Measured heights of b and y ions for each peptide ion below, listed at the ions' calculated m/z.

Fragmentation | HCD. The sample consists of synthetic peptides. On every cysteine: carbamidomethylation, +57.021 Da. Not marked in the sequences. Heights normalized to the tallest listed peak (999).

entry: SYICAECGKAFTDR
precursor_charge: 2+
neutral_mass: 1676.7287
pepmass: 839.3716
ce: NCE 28
mz_array: [175.119,251.103,364.187,538.262,609.299,657.782,714.324,794.416,795.856,954.446,1083.489,1154.526,1314.557,1427.641,1503.624]
intensity_array: [375,624,250,125,375,874,999,375,125,624,375,624,749,125,125]
annotation: ["y1","b2","b3","y4","y5","y11^2","y12^2","y7","y13^2","y8","y9","y10","y11","y12","b13"]

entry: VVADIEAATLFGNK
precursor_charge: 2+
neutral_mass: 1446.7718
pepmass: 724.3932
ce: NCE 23
mz_array: [147.113,199.144,261.156,270.181,318.177,385.208,465.246,498.292,532.293,578.330,625.325,627.335,674.859,679.377,698.372,750.414,769.409,821.452,870.457,950.494,983.541,1063.578,1130.609,1178.605,1249.642,1348.711]
intensity_array: [50,999,50,250,280,470,270,340,40,140,120,190,60,280,140,340,100,440,30,769,30,200,40,240,729,20]
annotation: ["y1","b2","y2","b3","y3","b4","y4","b5","y10^2","y5","y12^2","b6","y13^2","y6","b7","y7","b8","y8","b9","y9","b10","y10","b11","y11","y12","y13"]

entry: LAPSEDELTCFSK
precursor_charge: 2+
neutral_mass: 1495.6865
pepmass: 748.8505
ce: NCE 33
mz_array: [147.113,185.128,234.145,381.213,541.244,642.292,656.790,692.308,755.376,884.418,999.445,1128.488,1215.520,1312.573]
intensity_array: [80,80,130,90,140,220,999,50,130,130,200,180,370,130]
annotation: ["y1","b2","y2","y3","y4","y5","y11^2","y12^2","y6","y7","y8","y9","y10","y11"]

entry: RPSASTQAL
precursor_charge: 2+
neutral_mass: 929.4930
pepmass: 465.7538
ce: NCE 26
mz_array: [132.102,203.139,254.161,300.659,331.198,364.688,400.206,412.230,499.262,600.310,728.369,799.406]
intensity_array: [360,370,20,40,20,340,380,60,120,220,999,569]
annotation: ["y1","y2","b2","b6^2","y3","b7^2","b8^2","b4","b5","b6","b7","b8"]

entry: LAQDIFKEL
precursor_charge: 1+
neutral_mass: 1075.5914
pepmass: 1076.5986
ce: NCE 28
mz_array: [313.187,389.239,428.214,536.308,541.298,649.392,688.366,764.419,816.461,892.477,945.504,963.515]
intensity_array: [80,280,689,360,370,100,290,80,180,90,999,90]
annotation: ["b3","y3","b4","y4","b5","y5","b6","y6","b7","y7","b8","y8"]

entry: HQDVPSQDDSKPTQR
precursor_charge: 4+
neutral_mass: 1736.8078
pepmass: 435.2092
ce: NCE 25
mz_array: [175.119,240.614,251.143,266.125,289.140,303.178,315.190,332.656,358.706,381.152,404.225,416.220,420.206,453.228,473.733,480.220,501.278,537.762,577.273,581.278,629.373,629.805,664.305,716.405,831.432,946.459]
intensity_array: [30,30,150,90,80,10,30,20,300,529,40,100,380,30,420,999,699,210,10,500,20,679,50,70,30,40]
annotation: ["y1","b4^2","y4^2","b2","b5^2","y2","y5^2","b6^2","y6^2","b3","y3","y7^2","y11^3","y12^3","y8^2","b4","y4","y9^2","b5","y10^2","y5","y11^2","b6","y6","y7","y8"]

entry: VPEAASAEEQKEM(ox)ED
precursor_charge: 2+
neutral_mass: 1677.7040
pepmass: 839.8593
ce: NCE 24
mz_array: [197.128,263.087,326.171,397.208,410.123,468.245,539.165,555.277,626.314,635.302,667.260,708.819,741.799,755.357,773.341,790.325,795.319,884.400,924.362,1012.458,1053.404,1124.441,1140.553,1211.473,1269.596,1282.510,1353.547,1416.631,1482.590,1579.643]
intensity_array: [140,50,180,200,160,300,60,110,120,60,170,290,50,150,450,999,150,110,130,100,170,130,50,270,90,150,120,30,80,10]
annotation: ["b2","y2","b3","b4","y3","b5","y4","b6","b7","b12^2","y5","b13^2","y13^2","b8","b14^2","y14^2","y6","b9","y7","b10","y8","y9","b11","y10","b12","y11","y12","b13","y13","y14"]

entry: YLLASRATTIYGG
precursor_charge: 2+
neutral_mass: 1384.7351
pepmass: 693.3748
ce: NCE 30
mz_array: [133.061,277.155,296.124,390.239,409.208,438.751,461.276,489.274,510.256,548.308,704.409,775.446,838.442,876.494,925.474,977.541,996.511,1090.625,1109.595,1222.679,1253.689]
intensity_array: [130,999,649,160,20,30,30,80,20,20,60,70,70,250,250,460,490,809,819,60,70]
annotation: ["y2","b2","y3","b3","y4","b8^2","b4","b9^2","y5","b5","b6","b7","y8","b8","y9","b9","y10","b10","y11","y12","b11"]

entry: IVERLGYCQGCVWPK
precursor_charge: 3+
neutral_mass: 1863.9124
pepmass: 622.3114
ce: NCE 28
mz_array: [147.113,213.160,244.166,334.708,345.176,416.240,430.245,437.716,496.255,498.303,517.731,529.313,560.284,588.795,599.263,611.388,668.409,668.810,689.344,746.365,762.366,811.384,826.887,831.472,874.424,876.421,991.503,1034.455,1119.562,1176.583,1435.682]
intensity_array: [50,200,450,10,10,10,130,10,30,40,50,40,20,20,10,40,90,10,60,300,80,30,999,200,130,569,60,50,20,10,20]
annotation: ["y1","b2","y2","b6^2","y5^2","b7^2","y3","y7^2","b8^2","b4","y8^2","y4","b9^2","b10^2","y9^2","b5","b6","b11^2","y5","y6","y12^2","b13^2","y13^2","b7","y7","y14^2","b8","y8","b9","b10","b12"]

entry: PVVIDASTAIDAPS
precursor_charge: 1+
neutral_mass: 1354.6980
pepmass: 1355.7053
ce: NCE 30
mz_array: [197.128,203.103,296.197,409.281,524.308,595.345,682.377,783.425,854.462,967.546,1082.573,1153.610]
intensity_array: [500,150,999,360,789,669,220,180,390,100,250,100]
annotation: ["b2","y2","b3","b4","b5","b6","b7","b8","b9","b10","b11","b12"]

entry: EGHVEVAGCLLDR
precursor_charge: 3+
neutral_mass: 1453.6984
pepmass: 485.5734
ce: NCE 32
mz_array: [175.119,187.071,258.661,276.624,290.146,324.130,338.676,361.677,367.187,403.230,423.199,516.314,552.241,651.310,676.345,722.347,733.366,779.368,804.403,939.399]
intensity_array: [440,40,20,10,240,160,110,40,20,999,160,949,519,519,320,200,629,210,160,120]
annotation: ["y1","b2","y4^2","b5^2","y2","b3","y5^2","b7^2","y6^2","y3","b4","y4","b5","b6","y5","b7","y6","b8","y7","b9"]

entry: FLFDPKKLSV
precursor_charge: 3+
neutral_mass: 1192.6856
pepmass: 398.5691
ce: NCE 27
mz_array: [118.086,205.118,261.160,336.226,393.740,408.228,446.297,467.274,523.255,523.816,574.392,671.445,786.472]
intensity_array: [20,30,180,999,20,10,50,130,40,110,80,70,10]
annotation: ["y1","y2","b2","y6^2","y7^2","b3","y4","y8^2","b4","y9^2","y5","y6","y7"]

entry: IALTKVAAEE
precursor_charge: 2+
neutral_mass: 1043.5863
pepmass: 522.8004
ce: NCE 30
mz_array: [148.060,185.128,277.103,298.213,348.140,399.260,419.177,430.740,518.246,527.355,626.424,646.341,697.461,747.388,768.498,860.472,897.540,931.509]
intensity_array: [470,999,70,110,50,40,30,70,60,10,50,190,80,509,100,899,110,490]
annotation: ["y1","b2","y2","b3","y3","b4","y4","y8^2","y5","b5","b6","y6","b7","y7","b8","y8","b9","y9"]